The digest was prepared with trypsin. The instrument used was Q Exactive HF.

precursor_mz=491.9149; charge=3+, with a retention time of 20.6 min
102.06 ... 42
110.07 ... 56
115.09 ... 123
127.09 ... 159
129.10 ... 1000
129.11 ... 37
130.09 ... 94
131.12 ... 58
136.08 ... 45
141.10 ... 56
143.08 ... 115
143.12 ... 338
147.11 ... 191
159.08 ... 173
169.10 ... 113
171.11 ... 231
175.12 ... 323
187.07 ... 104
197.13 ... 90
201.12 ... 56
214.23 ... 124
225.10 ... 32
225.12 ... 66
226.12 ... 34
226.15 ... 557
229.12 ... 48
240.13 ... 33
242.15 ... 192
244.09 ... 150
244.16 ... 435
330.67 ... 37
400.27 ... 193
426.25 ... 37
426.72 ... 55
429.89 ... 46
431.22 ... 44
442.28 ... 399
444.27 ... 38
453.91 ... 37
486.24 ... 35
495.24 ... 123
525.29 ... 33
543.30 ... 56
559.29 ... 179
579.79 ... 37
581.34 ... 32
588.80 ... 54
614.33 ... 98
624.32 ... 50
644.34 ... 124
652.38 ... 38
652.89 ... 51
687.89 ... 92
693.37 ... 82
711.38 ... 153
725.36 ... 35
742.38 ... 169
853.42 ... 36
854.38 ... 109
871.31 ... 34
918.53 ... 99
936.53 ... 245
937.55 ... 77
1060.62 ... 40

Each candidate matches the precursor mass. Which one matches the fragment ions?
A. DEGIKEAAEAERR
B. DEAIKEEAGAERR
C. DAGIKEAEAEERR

Candidate C: DAGIKEAEAEERR.

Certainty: 0.99
Assigned peaks:
mz,ion
102.06,E immonium
129.11,R immonium
159.08,a2
175.12,y1
187.07,b2
244.09,b3
330.67,y5^2
429.89,y11^3
486.24,p-17^3
495.24,y8^2
559.29,y9^2
614.33,b6
644.34,y11^2
Likely interfering peptide: VAAAPKPKPAPAMPK, 3+, precursor 491.96. Ions: y1 147.11, b2 171.11, b3 242.15, y2 244.16, y5 543.30, y7 711.38, y9 936.53